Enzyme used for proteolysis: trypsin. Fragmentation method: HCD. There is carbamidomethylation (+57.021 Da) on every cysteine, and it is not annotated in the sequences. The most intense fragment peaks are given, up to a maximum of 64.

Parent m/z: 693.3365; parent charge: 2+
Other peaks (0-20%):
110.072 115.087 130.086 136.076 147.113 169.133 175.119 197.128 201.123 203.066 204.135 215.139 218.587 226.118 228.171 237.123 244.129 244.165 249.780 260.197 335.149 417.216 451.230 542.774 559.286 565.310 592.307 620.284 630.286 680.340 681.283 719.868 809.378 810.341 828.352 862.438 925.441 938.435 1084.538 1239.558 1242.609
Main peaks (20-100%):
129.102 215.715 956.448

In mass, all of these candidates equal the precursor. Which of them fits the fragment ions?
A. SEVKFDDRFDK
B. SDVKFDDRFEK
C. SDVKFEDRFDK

(C)
Looking at matched b and y ions, we get 5 for A, 9 for B and 11 for C.

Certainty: very high, 99%
What each peak is: 129.102 = y1-H2O+; 130.086 = y1-NH3+; 147.113 = y1+; 203.066 = b2+; 244.129 = y2-H2O+; 542.774 = y8++; 559.286 = b5-H2O+; 565.310 = y4+; 592.307 = y9++; 620.284 = b10++; 680.340 = y5+; 809.378 = y6+; 938.435 = y7-H2O+; 956.448 = y7+; 1084.538 = y8+; 1239.558 = b10+